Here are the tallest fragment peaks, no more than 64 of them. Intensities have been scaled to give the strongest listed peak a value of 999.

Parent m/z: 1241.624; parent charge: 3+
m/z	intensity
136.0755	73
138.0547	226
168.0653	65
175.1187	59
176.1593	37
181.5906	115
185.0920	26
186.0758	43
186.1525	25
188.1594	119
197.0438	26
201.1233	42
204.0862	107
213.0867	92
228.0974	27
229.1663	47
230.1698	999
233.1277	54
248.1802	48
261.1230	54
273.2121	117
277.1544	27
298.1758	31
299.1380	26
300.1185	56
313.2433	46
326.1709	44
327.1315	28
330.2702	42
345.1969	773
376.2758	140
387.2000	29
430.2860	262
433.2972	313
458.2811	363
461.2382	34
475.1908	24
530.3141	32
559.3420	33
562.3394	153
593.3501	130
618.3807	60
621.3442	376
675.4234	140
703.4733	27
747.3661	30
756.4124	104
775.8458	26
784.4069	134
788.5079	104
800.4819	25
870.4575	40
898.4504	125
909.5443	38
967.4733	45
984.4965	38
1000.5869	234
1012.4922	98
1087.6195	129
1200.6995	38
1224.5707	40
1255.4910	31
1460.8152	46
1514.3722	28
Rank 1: [TMT6plex]-DIYYNNM[Oxidation]EEVC[Carbamidomethyl]GGDK[TMT6plex]PYLSPDILEGK[TMT6plex]
P(correct): 99%
Modifications: a TMT 6/10/11-plex tag on the N-terminus, oxidation on M7, carbamidomethylation on C11, a TMT 6/10/11-plex tag on K15 and a TMT 6/10/11-plex tag on K26; Formula: C156[13C]12H259N34[15N]3O53S2; Calculated mass: 3721.8464 Da; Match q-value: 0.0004; Organism: Sus scrofa; Precursor neutral mass: 3721.850 Da; Order not shown by the fragments: M7-D14, P16-Y17, P20-D21
Labelled peaks:
230.1698 → tag ion
345.1969 → b1
621.3442 → b3
458.2811 → b2
433.2972 → y2
430.2860 → a2
1000.5869 → y7
562.3394 → y3
376.2758 → y1
675.4234 → y4
784.4069 → b4
593.3501 → a3
1087.6195 → y8
898.4504 → b5
756.4124 → a4
788.5079 → y5
1012.4922 → b6
213.0867 → internal-PD
136.0755 → imm Y
618.3807 → internal-K[TMT6plex]PY
300.1185 → internal-SPD
261.1230 → internal-PY
233.1277 → internal-PY-CO
1460.8152 → y11
326.1709 → internal-PDI
201.1233 → internal-LS
870.4575 → a5
1224.5707 → b8-CH4SO
984.4965 → a6
1200.6995 → y9
909.5443 → y12^2
461.2382 → internal-PYLS
530.3141 → internal-GDK[TMT6plex]
298.1758 → internal-LSP
327.1315 → internal-YY
277.1544 → internal-IY
299.1380 → internal-YY-CO
185.0920 → internal-SP

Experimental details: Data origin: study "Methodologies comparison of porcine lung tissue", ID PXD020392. The sample analysed here came from Sus scrofa domesticus. The sample: material: lung tissue; tmt mix: control and hydrogen sulfide inhalation lung samples; fraction: fraction 4. Proteolytic enzyme: trypsin. Fragmentation was carried out by HCD, with Orbitrap Fusion Lumos as the instrument.